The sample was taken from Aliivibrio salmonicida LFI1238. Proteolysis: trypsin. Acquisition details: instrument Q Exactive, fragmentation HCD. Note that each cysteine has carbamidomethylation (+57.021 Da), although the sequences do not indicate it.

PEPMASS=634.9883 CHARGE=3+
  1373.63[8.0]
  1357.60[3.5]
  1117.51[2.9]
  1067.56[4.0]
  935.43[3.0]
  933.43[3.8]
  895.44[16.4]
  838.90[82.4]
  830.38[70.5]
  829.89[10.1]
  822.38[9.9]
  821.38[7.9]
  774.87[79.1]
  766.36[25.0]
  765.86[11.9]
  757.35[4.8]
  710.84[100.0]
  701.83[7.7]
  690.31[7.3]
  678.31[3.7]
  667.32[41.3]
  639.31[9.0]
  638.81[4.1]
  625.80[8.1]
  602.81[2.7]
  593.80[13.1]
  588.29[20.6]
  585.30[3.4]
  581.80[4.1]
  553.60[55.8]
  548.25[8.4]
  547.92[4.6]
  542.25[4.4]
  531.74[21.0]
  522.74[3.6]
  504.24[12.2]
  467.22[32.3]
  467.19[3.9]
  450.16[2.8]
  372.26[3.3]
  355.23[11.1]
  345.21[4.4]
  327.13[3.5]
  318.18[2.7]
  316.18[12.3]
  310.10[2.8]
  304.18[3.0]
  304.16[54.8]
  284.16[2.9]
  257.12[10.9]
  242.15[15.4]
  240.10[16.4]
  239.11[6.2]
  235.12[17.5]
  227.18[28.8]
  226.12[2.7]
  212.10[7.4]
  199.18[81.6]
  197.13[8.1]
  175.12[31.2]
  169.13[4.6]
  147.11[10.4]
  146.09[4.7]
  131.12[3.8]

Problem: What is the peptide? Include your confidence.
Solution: LLQQSGTLESRGEAEER [0.99]

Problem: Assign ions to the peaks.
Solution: 175.12 (y1) | 199.18 (a2) | 227.18 (b2) | 242.15 (LQ internal) | 257.12 (QQ internal) | 304.16 (y2) | 355.23 (b3) | 467.22 (y8²⁺) | 504.24 (y4) | 522.74 (y9-H2O²⁺) | 531.74 (y9²⁺) | 588.29 (y10²⁺) | 638.81 (y11²⁺) | 667.32 (y12²⁺) | 690.31 (y6) | 701.83 (y13-H2O²⁺) | 710.84 (y13²⁺) | 765.86 (y14-H2O²⁺) | 766.36 (y14-NH3²⁺) | 774.87 (y14²⁺) | 829.89 (y15-H2O²⁺) | 830.38 (y15-NH3²⁺) | 838.90 (y15²⁺) | 895.44 (y16²⁺) | 933.43 (y8)

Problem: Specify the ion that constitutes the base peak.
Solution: The annotation at m/z 710.84 is y13²⁺, which stands for the last 13 residues (SGTLESRGEAEER), charge 2+.

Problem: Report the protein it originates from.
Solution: Large ribosomal subunit assembly factor BipA (bipA, B6EGQ8), residues 29 to 45.